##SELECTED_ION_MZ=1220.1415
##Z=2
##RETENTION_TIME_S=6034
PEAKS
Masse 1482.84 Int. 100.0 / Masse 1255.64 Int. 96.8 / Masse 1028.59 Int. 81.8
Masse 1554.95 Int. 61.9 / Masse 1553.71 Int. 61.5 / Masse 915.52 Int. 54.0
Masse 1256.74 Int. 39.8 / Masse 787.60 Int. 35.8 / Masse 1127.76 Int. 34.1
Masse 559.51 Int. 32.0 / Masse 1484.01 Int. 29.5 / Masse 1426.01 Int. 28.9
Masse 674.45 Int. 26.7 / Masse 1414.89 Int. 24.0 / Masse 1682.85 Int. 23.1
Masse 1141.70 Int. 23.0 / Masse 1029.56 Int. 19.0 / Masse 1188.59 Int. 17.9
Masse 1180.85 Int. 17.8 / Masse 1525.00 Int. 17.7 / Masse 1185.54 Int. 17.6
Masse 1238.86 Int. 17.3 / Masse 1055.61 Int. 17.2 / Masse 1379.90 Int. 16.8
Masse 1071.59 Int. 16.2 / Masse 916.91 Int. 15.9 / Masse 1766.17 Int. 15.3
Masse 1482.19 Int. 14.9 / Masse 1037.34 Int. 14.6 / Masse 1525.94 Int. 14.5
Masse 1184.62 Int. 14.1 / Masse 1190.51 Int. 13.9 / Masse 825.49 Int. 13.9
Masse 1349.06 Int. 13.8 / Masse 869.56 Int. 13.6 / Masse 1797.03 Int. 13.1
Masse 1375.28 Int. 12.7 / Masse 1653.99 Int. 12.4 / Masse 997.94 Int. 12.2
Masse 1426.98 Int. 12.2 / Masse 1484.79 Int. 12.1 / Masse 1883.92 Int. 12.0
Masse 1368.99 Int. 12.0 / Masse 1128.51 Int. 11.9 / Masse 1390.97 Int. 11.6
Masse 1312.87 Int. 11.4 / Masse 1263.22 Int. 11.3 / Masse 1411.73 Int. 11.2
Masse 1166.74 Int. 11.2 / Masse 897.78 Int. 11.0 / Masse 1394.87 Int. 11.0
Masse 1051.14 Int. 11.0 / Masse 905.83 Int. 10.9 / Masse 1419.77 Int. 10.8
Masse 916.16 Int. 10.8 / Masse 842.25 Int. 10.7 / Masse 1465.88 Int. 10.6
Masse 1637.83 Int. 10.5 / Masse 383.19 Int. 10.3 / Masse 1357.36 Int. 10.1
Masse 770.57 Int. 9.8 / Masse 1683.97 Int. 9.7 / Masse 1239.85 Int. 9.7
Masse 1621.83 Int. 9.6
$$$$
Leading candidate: K[Carbamyl]EVEDLEAGGIQVIQIDEAALR
Conf.: leaning, 65%
Also possible: [Carbamyl]-KEVEDLEAGGIQVIQIDEAALR (doubtful, 25%)
These differ only in where the modification sits.
Assigned peaks (first sequence):
m/z 383.19: b3-NH3
m/z 559.51: y5
m/z 674.45: y6
m/z 770.57: y7-NH3
m/z 787.60: y7
m/z 842.25: y16^2
m/z 869.56: b7-NH3
m/z 915.52: y8
m/z 1028.59: y9
m/z 1029.56: y9 isotope
m/z 1071.59: b10
m/z 1127.76: y10
m/z 1166.74: b11-H2O
m/z 1184.62: b11
m/z 1238.86: y11-NH3
m/z 1239.85: y11-NH3 isotope
m/z 1255.64: y11
m/z 1256.74: y11 isotope
m/z 1312.87: b12
m/z 1368.99: y12
m/z 1394.87: b13-NH3
m/z 1411.73: b13
m/z 1426.01: y13
m/z 1426.98: y13 isotope
m/z 1465.88: y14-NH3
m/z 1482.84: y14
m/z 1484.01: y14 isotope
m/z 1525.00: b14
m/z 1525.94: b14 isotope
m/z 1553.71: y15
m/z 1682.85: y16
m/z 1683.97: y16 isotope
m/z 1766.17: b16

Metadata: Organisms in this study: Triticum aestivum and [Pennisetum] glaucum subsp. monodii. The sample: extract: total protein, SDS-PAGE pre-fractionated, in-gel tryptic digest. The peptides come from proteins digested with trypsin. Peptides were fragmented with CID and the spectra were recorded on LTQ Orbitrap Elite. Fragment masses are of low resolution, good to about 0.5 m/z.